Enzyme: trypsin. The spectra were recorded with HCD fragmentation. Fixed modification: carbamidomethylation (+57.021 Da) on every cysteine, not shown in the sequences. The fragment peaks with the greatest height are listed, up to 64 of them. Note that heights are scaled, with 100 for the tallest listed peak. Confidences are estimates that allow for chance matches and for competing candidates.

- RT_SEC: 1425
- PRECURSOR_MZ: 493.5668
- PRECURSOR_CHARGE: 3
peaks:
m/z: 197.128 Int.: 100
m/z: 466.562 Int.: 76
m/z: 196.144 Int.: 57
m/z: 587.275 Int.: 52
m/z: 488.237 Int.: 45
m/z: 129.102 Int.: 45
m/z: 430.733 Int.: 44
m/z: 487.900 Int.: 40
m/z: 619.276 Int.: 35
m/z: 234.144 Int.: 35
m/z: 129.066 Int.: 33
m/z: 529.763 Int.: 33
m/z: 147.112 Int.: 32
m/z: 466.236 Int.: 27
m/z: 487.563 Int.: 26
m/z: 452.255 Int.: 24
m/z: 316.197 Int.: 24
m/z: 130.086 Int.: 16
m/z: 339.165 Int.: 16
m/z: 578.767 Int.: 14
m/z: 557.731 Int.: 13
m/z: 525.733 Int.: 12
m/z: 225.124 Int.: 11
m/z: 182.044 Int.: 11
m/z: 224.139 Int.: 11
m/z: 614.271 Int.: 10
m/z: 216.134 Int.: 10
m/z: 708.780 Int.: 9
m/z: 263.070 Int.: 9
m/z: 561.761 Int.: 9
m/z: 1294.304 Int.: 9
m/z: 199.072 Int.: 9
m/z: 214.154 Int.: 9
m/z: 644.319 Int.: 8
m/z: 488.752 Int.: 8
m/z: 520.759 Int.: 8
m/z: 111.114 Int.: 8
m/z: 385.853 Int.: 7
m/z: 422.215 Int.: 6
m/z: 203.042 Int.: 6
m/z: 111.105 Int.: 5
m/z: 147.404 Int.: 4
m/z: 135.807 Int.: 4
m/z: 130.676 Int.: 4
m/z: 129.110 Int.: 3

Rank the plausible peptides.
{"QIDM(ox)DNDRQLSK": "99%"}

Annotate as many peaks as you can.
129.102	y1-H2O
130.086	y1-NH3
147.112	y1
214.154	a2
216.134	y2-H2O
224.139	b2-H2O
225.124	b2-NH3
234.144	y2
263.070	int. DM(ox)
316.197	y5^2
339.165	b3-H2O
422.215	y7-NH3^2
430.733	y7^2
487.563	prec-H2O^3
487.900	prec-H2O^3 M+1
488.237	prec-H2O^3 M+2
529.763	y9-CH4SO^2
557.731	b9-H2O^2
561.761	y9^2
587.275	y10-CH4SO^2
614.271	b10-H2O^2
619.276	y10^2